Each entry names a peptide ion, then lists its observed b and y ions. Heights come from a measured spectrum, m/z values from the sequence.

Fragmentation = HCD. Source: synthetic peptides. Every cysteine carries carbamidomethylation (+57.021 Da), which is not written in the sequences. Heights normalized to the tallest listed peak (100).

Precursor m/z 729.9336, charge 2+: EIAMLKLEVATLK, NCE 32
147.113 [45%] (y1), 243.134 [46%] (b2), 260.197 [37%] (y2), 314.171 [94%] (b3), 361.245 [25%] (y3), 432.282 [21%] (y4), 445.212 [44%] (b4), 451.289 [16%] (y8^2+), 507.832 [13%] (y9^2+), 514.296 [10%] (b9^2+),
531.350 [27%] (y5), 558.296 [12%] (b5), 573.352 [18%] (y10^2+), 608.870 [81%] (y11^2+), 660.393 [35%] (y6), 665.412 [21%] (y12^2+), 686.391 [12%] (b6), 773.477 [82%] (y7), 799.475 [12%] (b7), 901.572 [100%] (y8),
928.517 [11%] (b8), 1014.656 [68%] (y9), 1027.586 [9%] (b9), 1098.623 [5%] (b10), 1145.696 [26%] (y10), 1199.670 [9%] (b11), 1216.733 [51%] (y11)

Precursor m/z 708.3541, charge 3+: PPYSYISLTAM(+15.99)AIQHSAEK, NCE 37
147.113 [63%] (y1), 195.113 [12%] (b2), 276.155 [10%] (y2), 347.193 [19%] (y3), 358.176 [33%] (b3), 434.225 [70%] (y4), 445.208 [34%] (b4), 571.283 [93%] (y5), 608.271 [70%] (b5), 699.342 [48%] (y6),
721.356 [89%] (b6), 808.388 [100%] (b7), 812.426 [56%] (y7), 883.443 [76%] (y16^2+), 883.463 [76%] (y8), 921.472 [36%] (b8), 1022.519 [18%] (b9), 1030.499 [19%] (y9), 1093.556 [13%] (b10), 1101.536 [16%] (y10),
1202.583 [15%] (y11)

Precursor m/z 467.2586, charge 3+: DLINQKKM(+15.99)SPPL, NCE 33
132.102 [41%] (y1), 229.118 [67%] (b2), 229.155 [85%] (y2), 326.207 [76%] (y3), 342.202 [8%] (b3), 408.736 [3%] (y7^2+), 413.239 [6%] (y4), 456.245 [3%] (b4), 472.765 [20%] (y8^2+), 529.787 [66%] (y9^2+),
537.784 [6%] (b9^2+), 586.329 [100%] (y10^2+), 642.871 [9%] (y11^2+), 688.370 [9%] (y6), 816.465 [7%] (y7), 944.523 [4%] (y8)

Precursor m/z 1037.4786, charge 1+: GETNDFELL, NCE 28
187.071 [38%] (b2), 517.189 [66%] (b5), 664.257 [68%] (b6), 793.300 [100%] (b7)

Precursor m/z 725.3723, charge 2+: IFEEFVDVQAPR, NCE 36
175.119 [8%] (y1), 261.160 [46%] (b2), 272.172 [25%] (y2), 343.209 [22%] (y3), 390.202 [17%] (b3), 471.267 [24%] (y4), 519.245 [5%] (b4), 570.336 [100%] (y5), 685.363 [82%] (y6), 784.431 [65%] (y7),
931.500 [71%] (y8), 1060.542 [51%] (y9), 1189.585 [62%] (y10), 1336.653 [10%] (y11)

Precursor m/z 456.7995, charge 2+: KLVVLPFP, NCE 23
116.071 [96%] (y1), 242.186 [1%] (b2), 263.139 [6%] (y2), 277.207 [1%] (b5^2+), 325.734 [18%] (b6^2+), 341.255 [3%] (b3), 360.192 [10%] (y3), 399.268 [1%] (b7^2+), 440.323 [8%] (b4), 473.276 [6%] (y4),
553.407 [45%] (b5), 572.344 [1%] (y5), 650.460 [12%] (b6), 797.528 [100%] (b7)